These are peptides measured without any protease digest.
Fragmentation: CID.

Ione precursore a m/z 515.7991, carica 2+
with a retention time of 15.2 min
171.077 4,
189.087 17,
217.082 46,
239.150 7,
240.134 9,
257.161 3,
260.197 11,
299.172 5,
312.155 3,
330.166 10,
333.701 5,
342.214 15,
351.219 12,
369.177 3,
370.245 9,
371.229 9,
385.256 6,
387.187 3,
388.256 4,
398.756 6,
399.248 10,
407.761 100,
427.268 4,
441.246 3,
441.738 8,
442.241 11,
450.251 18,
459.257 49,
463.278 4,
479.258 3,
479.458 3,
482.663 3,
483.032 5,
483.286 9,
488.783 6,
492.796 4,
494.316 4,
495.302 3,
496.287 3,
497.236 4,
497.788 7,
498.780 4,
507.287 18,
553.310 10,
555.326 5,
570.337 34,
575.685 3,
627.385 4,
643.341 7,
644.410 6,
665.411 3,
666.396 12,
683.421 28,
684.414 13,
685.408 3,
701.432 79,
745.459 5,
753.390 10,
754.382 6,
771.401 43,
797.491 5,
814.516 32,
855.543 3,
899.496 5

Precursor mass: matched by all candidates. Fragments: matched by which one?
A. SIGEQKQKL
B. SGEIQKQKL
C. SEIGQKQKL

Final answer: C, SEIGQKQKL.

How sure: almost certain, 99%
Ion assignments:
y(7)^2	407.761
y(6)	701.432
b(2)	217.082
b(7)	771.401
y(7)	814.516
b(8)^2	450.251
parent-NH3^2	507.287
a(2)	189.087
y(6)^2	351.219
internal GQKQ	442.241
y(2)	260.197
b(7)-H2O	753.390
y(7)-NH3^2	399.248
b(3)	330.166
y(3)-NH3	371.229
y(3)-H2O	370.245
b(8)-NH3^2	441.738
b(6)	643.341
y(5)	644.410
internal KQK	385.256
b(8)	899.496
internal IGQ	299.172
y(7)-NH3	797.491
y(3)	388.256
y(8)-H2O^2	463.278
b(5)-H2O	497.236
y(5)-NH3	627.385
internal IGQK	427.268
b(8)-H2O^2	441.246
b(4)	387.187
b(3)-H2O	312.155
b(4)-H2O	369.177
internal QK	257.161